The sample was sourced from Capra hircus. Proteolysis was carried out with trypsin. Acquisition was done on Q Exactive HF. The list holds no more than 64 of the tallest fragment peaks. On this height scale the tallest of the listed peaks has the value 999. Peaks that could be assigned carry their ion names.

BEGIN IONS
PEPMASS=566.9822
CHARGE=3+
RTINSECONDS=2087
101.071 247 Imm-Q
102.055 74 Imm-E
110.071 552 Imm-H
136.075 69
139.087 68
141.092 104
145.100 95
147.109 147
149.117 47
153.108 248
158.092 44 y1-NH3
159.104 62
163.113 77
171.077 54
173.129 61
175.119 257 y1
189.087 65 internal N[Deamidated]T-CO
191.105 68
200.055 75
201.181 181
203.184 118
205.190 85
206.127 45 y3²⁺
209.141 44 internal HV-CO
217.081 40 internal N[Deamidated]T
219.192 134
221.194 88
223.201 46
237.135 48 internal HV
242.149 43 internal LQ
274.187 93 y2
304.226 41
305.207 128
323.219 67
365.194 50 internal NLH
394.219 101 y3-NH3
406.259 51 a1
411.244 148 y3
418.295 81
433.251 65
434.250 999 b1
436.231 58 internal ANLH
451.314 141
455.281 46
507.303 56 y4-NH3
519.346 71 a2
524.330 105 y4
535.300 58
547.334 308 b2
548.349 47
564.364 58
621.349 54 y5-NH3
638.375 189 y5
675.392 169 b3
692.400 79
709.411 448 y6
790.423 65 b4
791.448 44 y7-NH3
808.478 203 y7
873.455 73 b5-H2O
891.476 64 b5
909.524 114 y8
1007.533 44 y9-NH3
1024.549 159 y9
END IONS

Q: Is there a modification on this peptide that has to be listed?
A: Yes, it has an iTRAQ 8-plex tag on the N-terminus and deamidation on N4.

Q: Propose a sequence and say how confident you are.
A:
#1 [iTRAQ8plex]-ELQN[Deamidated]TVANLHVR, probability 0.99

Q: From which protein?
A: Secretory carrier-associated membrane protein (SCAMP2, A0A452FJ88), residues 105 to 116.

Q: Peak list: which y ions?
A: y1, y2, y3, y4, y5, y6, y7, y8 and y9.